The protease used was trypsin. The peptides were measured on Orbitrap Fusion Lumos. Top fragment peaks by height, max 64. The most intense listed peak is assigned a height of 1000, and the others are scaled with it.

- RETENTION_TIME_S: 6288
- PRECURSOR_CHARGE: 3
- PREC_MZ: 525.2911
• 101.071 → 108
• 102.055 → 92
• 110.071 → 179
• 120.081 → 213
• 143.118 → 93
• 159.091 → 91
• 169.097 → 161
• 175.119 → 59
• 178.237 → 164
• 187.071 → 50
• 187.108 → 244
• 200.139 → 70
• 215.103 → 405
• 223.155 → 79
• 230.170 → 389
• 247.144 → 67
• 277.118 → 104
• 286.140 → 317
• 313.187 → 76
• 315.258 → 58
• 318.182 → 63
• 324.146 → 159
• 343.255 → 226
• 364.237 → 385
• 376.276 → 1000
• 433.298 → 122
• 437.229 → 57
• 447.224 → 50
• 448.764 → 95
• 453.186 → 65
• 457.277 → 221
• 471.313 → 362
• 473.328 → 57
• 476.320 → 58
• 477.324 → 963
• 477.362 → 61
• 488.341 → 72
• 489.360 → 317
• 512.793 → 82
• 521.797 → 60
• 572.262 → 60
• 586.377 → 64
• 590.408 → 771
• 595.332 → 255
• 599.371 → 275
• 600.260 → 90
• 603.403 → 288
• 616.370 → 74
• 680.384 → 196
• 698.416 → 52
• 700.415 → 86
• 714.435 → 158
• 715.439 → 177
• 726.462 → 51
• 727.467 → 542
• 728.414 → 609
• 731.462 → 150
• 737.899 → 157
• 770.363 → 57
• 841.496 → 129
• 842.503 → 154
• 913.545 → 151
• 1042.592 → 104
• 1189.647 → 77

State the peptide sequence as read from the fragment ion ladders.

The precursor's neutral mass is 1572.851 Da, given m/z 525.2911 and charge 3+.

y-ion ladder, read starting at the C-terminus, from H2O plus a proton (19.018):
y1 376.276: +357.258 = K(+229.16)
y2 477.324: +101.048 = T
y3 590.408: +113.084 = L/I
y4 727.467: +137.059 = H
y5 913.545: +186.078 = W
y6 1042.592: +129.047 = E
y7 1189.647: +147.055 = F
From the end of the y ladder to the whole peptide (MH+): 384.21 = a gap (residues unknown)

b ions in order from the N-terminus, measured from a proton (1.007):
b2 215.103: +214.096 = possibly D + V
b3 286.140: +71.037 = A

Between the cleavages of b 286.140 and y 1189.647, by the precursor mass: 99.08 = V

From these steps alone: [214.096 Da]AVFEWHLTK[+229.1629]. L stands for leucine or isoleucine, which have the same mass.

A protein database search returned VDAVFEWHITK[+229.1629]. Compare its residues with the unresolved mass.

VD accounts for the 214.096 gap (calc. 214.095).
Its calculated mass is 1572.850 Da, and the precursor gives 1572.851.

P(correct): 0.99
What each peak is: 376.276 = y1+ | 477.324 = y2+ | 590.408 = y3+ | 727.467 = y4+ | 215.103 = b2+ | 230.170 = whole tag | 364.237 = y4++ | 286.140 = b3+ | 595.332 = y7++ | 187.108 = a2+ | 457.277 = y5++ | 120.081 = immonium F | 680.384 = y9++ | 110.071 = immonium H | 324.146 = internal WH | 737.899 = y10++ | 913.545 = y5+ | 277.118 = internal FE | 1042.592 = y6+ | 448.764 = y5-NH3++ | 102.055 = immonium E | 159.091 = immonium W | 600.260 = internal FEWH | 512.793 = y6-H2O++ | 1189.647 = y7+ | 247.144 = internal VF | 453.186 = internal EWH | 318.182 = internal AVF | 521.797 = y6++ | 437.229 = internal WHI | 447.224 = internal AVFE | 187.071 = internal DA